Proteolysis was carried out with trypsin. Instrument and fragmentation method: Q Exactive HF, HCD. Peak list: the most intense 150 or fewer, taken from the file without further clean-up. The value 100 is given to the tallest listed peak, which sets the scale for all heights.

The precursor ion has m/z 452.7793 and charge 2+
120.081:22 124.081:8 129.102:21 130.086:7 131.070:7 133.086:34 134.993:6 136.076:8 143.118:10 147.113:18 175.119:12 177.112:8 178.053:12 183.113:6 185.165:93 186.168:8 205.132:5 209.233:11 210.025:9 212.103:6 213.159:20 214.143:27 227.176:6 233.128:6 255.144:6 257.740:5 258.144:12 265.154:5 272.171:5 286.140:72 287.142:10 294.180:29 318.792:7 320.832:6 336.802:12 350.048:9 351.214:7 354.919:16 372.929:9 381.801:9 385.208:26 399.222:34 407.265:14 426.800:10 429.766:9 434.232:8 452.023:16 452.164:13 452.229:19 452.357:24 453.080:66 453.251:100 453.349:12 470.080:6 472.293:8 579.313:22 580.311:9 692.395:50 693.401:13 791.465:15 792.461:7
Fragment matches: 185.165 = a2; 692.395 = y5; 399.222 = internal ID(cam)L; 294.180 = y2; 385.208 = internal VID(cam); 579.313 = y4; 120.081 = imm. F; 129.102 = y1-H2O; 213.159 = b2; 147.113 = y1; 791.465 = y6; 407.265 = y3; 693.401 = y5 isotope; 580.311 = y4 isotope; 186.168 = a2 isotope; 130.086 = y1-NH3; 792.461 = y6 isotope
Peptide call: IVID(cam)LFK (confidence 90%)
Error: +1.2 ppm; Matched intensity: 38%; Bond coverage: 6 of 6; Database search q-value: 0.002; Measured neutral mass: 903.544 Da; Order taken from the database: none